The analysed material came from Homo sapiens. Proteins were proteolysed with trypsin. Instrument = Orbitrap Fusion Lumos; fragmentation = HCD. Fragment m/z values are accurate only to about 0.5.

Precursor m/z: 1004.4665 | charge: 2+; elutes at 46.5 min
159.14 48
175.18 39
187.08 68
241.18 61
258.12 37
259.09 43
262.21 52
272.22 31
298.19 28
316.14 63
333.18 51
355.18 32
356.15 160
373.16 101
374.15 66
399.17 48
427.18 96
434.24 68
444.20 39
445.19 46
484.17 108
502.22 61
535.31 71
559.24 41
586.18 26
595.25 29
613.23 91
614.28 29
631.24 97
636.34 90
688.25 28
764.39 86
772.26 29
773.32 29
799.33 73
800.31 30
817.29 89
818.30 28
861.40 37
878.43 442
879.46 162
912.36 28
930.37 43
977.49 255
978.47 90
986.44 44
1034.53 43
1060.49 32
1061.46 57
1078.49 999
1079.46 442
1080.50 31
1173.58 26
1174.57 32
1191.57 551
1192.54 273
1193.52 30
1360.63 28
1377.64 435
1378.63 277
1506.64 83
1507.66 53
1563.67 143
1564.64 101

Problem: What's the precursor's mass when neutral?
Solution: Take the m/z, subtract 1.00728, multiply what remains by 2, and you get 2006.918 Da.

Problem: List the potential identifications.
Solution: EEDAGEWITVNQTTTASR
Match probability: 0.99

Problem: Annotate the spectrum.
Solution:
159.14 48 immonium W
175.18 39 y1
187.08 68 ?
241.18 61 b2-H2O
258.12 37 ?
259.09 43 b2
262.21 52 y2
272.22 31 ?
298.19 28 ?
316.14 63 y3-NH3
333.18 51 y3
355.18 32 ?
356.15 160 b3-H2O
373.16 101 ?
374.15 66 b3
399.17 48 ?
427.18 96 b4-H2O
434.24 68 y4
444.20 39 ?
445.19 46 b4
484.17 108 b5-H2O
502.22 61 b5
535.31 71 y5
559.24 41 ?
586.18 26 ?
595.25 29 ?
613.23 91 b6-H2O
614.28 29 b6-H2O iso1
631.24 97 b6
636.34 90 y6
688.25 28 ?
764.39 86 y7
772.26 29 ?
773.32 29 ?
799.33 73 b7-H2O
800.31 30 ?
817.29 89 b7
818.30 28 b7 iso1
861.40 37 y8-NH3
878.43 442 y8
879.46 162 y8 iso1
912.36 28 b8-H2O
930.37 43 b8
977.49 255 y9
978.47 90 y9 iso1
986.44 44 ?
1034.53 43 ?
1060.49 32 y10-H2O
1061.46 57 y10-NH3
1078.49 999 y10
1079.46 442 y10 iso1
1080.50 31 ?
1173.58 26 y11-H2O
1174.57 32 y11-NH3
1191.57 551 y11
1192.54 273 y11 iso1
1193.52 30 ?
1360.63 28 y12-NH3
1377.64 435 y12
1378.63 277 y12 iso1
1506.64 83 y13
1507.66 53 y13 iso1
1563.67 143 y14
1564.64 101 y14 iso1

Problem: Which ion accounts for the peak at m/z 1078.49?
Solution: Peak at m/z 1078.49, assigned y10: the last 10 residues (TVNQTTTASR), charge 1+.

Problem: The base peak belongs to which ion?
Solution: The ion y10 accounts for m/z 1078.49: the last 10 residues (TVNQTTTASR), charge 1+.